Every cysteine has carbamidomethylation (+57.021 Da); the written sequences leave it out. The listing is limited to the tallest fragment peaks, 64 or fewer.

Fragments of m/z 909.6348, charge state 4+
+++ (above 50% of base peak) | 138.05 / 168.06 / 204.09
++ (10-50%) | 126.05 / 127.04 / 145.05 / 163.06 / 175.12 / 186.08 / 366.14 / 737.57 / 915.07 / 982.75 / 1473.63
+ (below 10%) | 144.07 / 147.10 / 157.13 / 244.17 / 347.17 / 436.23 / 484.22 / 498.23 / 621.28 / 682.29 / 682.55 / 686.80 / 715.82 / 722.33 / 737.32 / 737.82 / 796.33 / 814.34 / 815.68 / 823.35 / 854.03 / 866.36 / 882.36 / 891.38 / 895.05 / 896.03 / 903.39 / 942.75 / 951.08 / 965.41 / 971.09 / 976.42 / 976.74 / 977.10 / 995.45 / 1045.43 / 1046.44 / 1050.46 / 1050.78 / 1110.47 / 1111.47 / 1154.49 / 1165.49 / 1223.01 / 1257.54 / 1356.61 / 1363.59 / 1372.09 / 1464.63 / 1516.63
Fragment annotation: 138.05 -> ox HexNAc fragment | 144.07 -> ox HexNAc fragment | 157.13 -> a_2 | 168.06 -> ox HexNAc-2H2O | 175.12 -> y_1 | 186.08 -> ox HexNAc-H2O | 204.09 -> ox HexNAc | 347.17 -> y_3 | 366.14 -> ox HexHexNAc | 436.23 -> b_4 | 484.22 -> y_4 | 498.23 -> y_8 2+ | 621.28 -> y_5 | 722.33 -> y_6 | 737.32 -> Y1 4+ | 737.57 -> Y1 4+ isotope | 737.82 -> Y1 4+ 2nd isotope | 814.34 -> y_13-NH3 2+ | 815.68 -> y_19 3+ | 866.36 -> b_14-NH3 2+ | 882.36 -> y_7 | 891.38 -> y_14 2+ | 915.07 -> Y0 3+ | 982.75 -> Y1 3+ | 995.45 -> y_8 | 1046.44 -> y_16 2+ | 1050.46 -> Y2 3+ | 1110.47 -> y_9 | 1111.47 -> y_9 isotope | 1154.49 -> y_18 2+ | 1223.01 -> y_19 2+ | 1257.54 -> y_10 | 1356.61 -> y_11 | 1372.09 -> Y0 2+ | 1473.63 -> Y1 2+ | 1516.63 -> y_12
Candidate: ALN[Glycan:HexNAc2Hex3]HSEYFHQCVFDLCTHHGDR (90%)
PTMs: an N-glycan of composition HexNAc2Hex3 on N3 | Calculated mass: 3634.4988 Da | Explained intensity: 73% | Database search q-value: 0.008 | Taxon: Mus musculus | Residues the ladder does not order: A1-N3, S5-E6, Y7-F8, H9-Q10, G20-D21

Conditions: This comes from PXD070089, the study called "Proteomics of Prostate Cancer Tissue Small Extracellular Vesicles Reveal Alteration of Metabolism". Organism: Mus musculus. Experimental condition: material: prostate tissue small extracellular vesicles; extract: ultracentrifugation with iodixanol density cushion. Proteins were digested with trypsin. Instrument and fragmentation method: Q Exactive HF, HCD.